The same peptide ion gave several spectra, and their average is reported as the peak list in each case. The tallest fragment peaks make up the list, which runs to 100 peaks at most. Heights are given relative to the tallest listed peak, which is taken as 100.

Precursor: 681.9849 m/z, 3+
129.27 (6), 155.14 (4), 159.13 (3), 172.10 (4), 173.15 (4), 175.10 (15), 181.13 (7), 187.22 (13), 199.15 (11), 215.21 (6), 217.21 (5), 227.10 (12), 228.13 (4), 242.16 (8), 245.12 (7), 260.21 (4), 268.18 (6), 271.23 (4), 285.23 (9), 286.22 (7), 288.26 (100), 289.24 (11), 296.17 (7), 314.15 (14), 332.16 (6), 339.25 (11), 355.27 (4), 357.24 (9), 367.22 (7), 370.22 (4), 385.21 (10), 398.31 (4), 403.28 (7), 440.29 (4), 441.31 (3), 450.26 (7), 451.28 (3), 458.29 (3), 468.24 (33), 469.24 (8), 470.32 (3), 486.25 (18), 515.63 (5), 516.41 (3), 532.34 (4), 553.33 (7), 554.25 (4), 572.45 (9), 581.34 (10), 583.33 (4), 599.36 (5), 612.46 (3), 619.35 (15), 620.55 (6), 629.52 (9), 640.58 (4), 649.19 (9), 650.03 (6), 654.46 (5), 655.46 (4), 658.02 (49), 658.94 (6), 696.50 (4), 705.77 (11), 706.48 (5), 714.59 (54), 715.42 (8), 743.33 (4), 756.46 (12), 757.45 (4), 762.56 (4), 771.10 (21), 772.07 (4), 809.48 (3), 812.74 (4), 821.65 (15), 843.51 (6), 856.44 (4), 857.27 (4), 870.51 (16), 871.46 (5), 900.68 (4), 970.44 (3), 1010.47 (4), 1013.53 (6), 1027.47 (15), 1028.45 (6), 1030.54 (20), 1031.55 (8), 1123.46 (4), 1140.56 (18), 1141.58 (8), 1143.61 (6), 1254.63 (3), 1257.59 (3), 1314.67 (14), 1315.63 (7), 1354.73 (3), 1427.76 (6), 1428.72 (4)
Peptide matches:
- EDSATILGNLC[+57.0215]NHSEDIR, 99%
Mods: carbamidomethylation on C11
Theoretical neutral mass: 2042.9327 Da
Matched intensity: 54%
Bond coverage: 14 of 17
Order not shown by the fragments: E1-D2, A4-T5, E15-D16
Assignments:
y1	175.10
a2	217.21
b2-18	227.10
b2	245.12
y2-17	271.23
y2	288.26
b3-18	314.15
b3	332.16
b4-18 or y3-18	385.21
b5-18	486.25
y4	532.34
y9^2	572.45
b6-18	599.36
y5	619.35
y5 iso1	620.55
y10^2	629.52
y11^2	658.02
y12^2	714.59
y6	756.46
y6 iso1	757.45
y13^2	771.10
y14^2 or b15^2	821.65
y7	870.51
y7 iso1	871.46
y16^2	900.68
y8	1030.54
y8 iso1	1031.55
y9	1143.61
y10	1257.59
y11	1314.67
y11 iso1	1315.63
y12	1427.76
y12 iso1	1428.72

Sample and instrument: Organism of origin: Zea mays. The method of fragmentation was HCD. The fragment scans are low resolution (about ±0.5 m/z).